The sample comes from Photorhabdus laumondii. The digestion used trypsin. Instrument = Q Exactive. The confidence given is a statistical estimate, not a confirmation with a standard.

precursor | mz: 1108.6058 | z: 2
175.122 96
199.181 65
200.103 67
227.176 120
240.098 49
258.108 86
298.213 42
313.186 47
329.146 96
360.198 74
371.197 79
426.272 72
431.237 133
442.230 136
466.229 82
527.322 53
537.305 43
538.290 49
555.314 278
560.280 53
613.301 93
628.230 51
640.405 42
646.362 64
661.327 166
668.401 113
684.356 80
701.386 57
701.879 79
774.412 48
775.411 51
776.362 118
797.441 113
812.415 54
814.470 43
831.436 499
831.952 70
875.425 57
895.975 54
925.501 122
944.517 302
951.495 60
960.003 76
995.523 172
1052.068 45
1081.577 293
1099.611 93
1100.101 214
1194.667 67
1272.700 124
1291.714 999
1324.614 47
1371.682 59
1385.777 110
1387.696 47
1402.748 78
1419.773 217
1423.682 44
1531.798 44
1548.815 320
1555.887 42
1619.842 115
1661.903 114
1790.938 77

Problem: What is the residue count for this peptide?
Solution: Length: 21 residues.

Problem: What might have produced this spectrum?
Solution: {"LLAQEIEQPLHLGITEAGGAR": "confident"}

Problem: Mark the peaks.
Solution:
  175.122 y1
  199.181 a2
  200.103 int AQ
  227.176 b2
  240.098 int QE-H2O
  258.108 int QE
  298.213 b3
  313.186 int LAQ
  329.146 int AQE
  360.198 y4
  371.197 int QEI
  426.272 b4
  431.237 y5
  442.230 int LAQE
  527.322 a5
  537.305 b5-H2O
  538.290 b5-NH3
  555.314 b5
  560.280 y6
  640.405 a6
  646.362 y13++
  661.327 y7
  668.401 b6
  701.386 y14-H2O++
  701.879 y14-NH3++
  774.412 y8
  797.441 b7
  831.436 y9
  895.975 y17++
  925.501 b8
  944.517 y10
  951.495 y18-NH3++
  960.003 y18++
  995.523 y19++
  1052.068 y20++
  1081.577 y11
  1099.611 p-H2O++
  1100.101 p-NH3++
  1194.667 y12
  1272.700 b11
  1291.714 y13
  1385.777 b12
  1402.748 y14-NH3
  1419.773 y14
  1531.798 y15-NH3
  1548.815 y15
  1555.887 b14
  1661.903 y16
  1790.938 y17
Probable co-eluting peptide: QQMQELQNNNIVYFGFDK (2+, m/z 1108.53): y4 466.229, y5 613.301, y6 776.362, y7 875.425